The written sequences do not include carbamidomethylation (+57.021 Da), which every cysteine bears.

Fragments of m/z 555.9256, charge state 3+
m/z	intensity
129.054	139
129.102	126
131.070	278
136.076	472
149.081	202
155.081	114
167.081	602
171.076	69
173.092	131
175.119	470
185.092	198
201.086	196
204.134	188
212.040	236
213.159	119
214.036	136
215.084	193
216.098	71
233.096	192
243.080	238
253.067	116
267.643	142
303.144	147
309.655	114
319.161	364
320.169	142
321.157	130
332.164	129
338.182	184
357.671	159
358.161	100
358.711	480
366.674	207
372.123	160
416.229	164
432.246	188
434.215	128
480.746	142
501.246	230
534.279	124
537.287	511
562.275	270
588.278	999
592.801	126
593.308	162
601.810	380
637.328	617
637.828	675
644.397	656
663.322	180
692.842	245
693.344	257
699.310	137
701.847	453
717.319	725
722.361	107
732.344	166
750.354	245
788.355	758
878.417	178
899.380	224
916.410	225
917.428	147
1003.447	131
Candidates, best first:
1. YRNQTSQAESYYR, 99%
Chemical formula: C71H104N22O25
Theoretical neutral mass: 1664.7543 Da
Explained intensity: 41%
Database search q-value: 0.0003
Source protein: Nonsense-mediated mRNA decay factor SMG7 (Smg7, Q5RJH6)
Species: Mus musculus
Neutral mass: 1664.755 Da
Order not shown by the fragments: Y1-R2
Ion assignments: {"136.076": "imm Y", "175.119": "y1", "303.144": "b2-NH3", "320.169": "b2", "321.157": "y2-NH3", "332.164": "b5 2+", "338.182": "y2", "366.674": "b6-H2O 2+", "434.215": "b3", "501.246": "y3", "534.279": "a4", "562.275": "b4", "588.278": "y4", "663.322": "b5", "699.310": "y5-H2O", "717.319": "y5", "722.361": "a6", "732.344": "b6-H2O", "750.354": "b6", "788.355": "y6", "878.417": "b7", "899.380": "y7-NH3", "916.410": "y7", "1003.447": "y8"}

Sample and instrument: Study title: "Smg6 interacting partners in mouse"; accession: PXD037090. Organism of origin: Mus musculus. Protease used: trypsin. Spectra from LTQ Orbitrap Elite, fragmentation method HCD.